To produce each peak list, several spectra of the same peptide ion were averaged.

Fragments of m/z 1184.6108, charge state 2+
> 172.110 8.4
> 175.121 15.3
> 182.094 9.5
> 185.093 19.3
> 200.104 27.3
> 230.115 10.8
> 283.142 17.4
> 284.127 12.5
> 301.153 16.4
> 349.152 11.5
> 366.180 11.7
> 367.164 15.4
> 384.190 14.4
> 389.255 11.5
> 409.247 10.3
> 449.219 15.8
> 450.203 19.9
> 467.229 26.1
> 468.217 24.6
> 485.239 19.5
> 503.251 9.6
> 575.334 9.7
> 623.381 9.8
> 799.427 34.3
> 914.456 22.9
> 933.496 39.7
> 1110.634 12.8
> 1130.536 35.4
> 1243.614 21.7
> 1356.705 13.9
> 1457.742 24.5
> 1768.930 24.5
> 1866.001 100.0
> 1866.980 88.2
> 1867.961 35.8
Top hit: QATTTPPTLTLITDDSHWTLR
Assignment confidence: high, 99%
Competing matches: nothing close
Modified residues: none
Calculated monoisotopic mass: 2367.2070 Da
Intensity explained: 79%
Source protein: Exopolyphosphatase (ppx, P0AFL6)
Residues: 450-470
Species: Escherichia coli
Annotated peaks: 172.110: a2, 175.121: y1, 182.094: b2-H2O, 200.104: b2, 283.142: b3-H2O, 284.127: b3-NH3, 301.153: b3, 384.190: b4-H2O, 389.255: y3, 409.247: int. PPTL, 485.239: b5-H2O, 503.251: b5, 575.334: y4, 623.381: int. PPTLTL, 799.427: y6, 914.456: y7, 933.496: y16 2+, 1130.536: y9, 1243.614: y10, 1356.705: y11, 1457.742: y12, 1768.930: y15, 1866.001: y16, 1866.980: y16 iso1, 1867.961: y16 iso2

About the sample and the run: The material is from Escherichia coli. Acquired with HCD fragmentation.